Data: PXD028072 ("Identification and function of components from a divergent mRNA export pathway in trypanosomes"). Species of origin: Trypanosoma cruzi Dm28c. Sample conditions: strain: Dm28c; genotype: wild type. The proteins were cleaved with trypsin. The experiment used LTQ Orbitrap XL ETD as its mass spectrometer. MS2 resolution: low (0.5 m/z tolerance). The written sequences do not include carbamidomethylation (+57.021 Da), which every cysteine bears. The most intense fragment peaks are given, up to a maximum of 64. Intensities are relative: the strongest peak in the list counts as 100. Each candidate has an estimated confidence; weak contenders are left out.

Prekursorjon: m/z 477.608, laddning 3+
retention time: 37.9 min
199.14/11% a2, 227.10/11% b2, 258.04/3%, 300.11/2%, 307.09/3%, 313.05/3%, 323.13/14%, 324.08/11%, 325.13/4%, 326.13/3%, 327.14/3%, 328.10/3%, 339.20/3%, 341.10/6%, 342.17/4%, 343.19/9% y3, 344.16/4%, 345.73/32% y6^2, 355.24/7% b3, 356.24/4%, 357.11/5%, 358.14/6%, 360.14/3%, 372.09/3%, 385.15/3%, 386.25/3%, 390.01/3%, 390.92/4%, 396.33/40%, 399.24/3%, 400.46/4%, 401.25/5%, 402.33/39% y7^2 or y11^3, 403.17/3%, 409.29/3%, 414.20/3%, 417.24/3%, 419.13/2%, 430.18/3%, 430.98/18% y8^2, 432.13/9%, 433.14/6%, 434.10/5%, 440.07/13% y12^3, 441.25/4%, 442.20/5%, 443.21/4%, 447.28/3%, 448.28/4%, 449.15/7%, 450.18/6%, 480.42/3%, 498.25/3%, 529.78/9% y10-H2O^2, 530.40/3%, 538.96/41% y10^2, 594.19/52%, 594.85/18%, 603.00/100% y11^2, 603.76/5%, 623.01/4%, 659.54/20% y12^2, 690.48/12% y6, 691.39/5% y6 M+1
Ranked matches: {"ILQESGLPLHPAR": "99%"}
Mods: none; Molecular formula: C64H107N19O18; Calculated monoisotopic mass: 1429.8041 Da; Matched intensity: 51%; Bonds covered: 6 of 12; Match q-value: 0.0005; Source protein: Succinyl-CoA synthetase beta chain (TCDM_04788, V5B0B5); Position in protein: 287-299; Neutral mass: 1429.802 Da